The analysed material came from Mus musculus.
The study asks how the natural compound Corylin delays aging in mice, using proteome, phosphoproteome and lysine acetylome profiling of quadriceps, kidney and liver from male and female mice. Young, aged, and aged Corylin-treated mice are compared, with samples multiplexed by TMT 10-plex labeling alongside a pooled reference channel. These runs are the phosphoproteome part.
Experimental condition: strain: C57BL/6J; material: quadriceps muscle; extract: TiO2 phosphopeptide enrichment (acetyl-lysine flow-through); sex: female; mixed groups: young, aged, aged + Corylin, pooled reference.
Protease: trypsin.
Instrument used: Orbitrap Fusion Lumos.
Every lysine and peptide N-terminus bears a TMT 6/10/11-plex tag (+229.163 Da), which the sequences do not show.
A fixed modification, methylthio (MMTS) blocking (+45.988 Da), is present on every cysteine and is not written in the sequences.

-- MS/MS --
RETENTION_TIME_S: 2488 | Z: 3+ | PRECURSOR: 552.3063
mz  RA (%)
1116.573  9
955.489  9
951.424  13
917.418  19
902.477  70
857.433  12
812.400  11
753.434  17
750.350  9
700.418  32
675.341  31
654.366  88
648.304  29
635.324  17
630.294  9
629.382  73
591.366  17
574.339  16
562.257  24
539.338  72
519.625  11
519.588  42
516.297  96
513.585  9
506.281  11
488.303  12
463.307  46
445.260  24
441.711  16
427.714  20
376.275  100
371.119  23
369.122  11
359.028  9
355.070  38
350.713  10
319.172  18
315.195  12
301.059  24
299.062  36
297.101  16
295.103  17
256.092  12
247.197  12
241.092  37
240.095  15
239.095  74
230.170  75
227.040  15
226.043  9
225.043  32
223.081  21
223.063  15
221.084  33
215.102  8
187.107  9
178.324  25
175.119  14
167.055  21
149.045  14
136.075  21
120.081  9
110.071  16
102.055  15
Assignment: SQAIASDVDYK
Probability correct: 99%
Modifications: only the fixed ones; Molecular formula: C67[13C]8H121N15[15N]2O24; Calculated monoisotopic mass: 1653.8979 Da; Error: -0.5 ppm; Matched intensity: 43%; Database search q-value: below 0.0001; Protein: Nebulin (Neb, A0A571BF58); Protein's organism: Mus musculus; Neutral mass: 1653.897 Da; Order taken from the database: S1-Q2, S6-D7
Fragment assignments: 136.075 imm. Y | 230.170 intact tag | 319.172 y3-NH3^2+ | 376.275 y1 | 445.260 b2 | 488.303 a3 | 516.297 b3 | 539.338 y2 | 629.382 b4 | 654.366 y3 | 700.418 b5 | 753.434 y4 | 902.477 b7 | 955.489 y6 | 1116.573 b9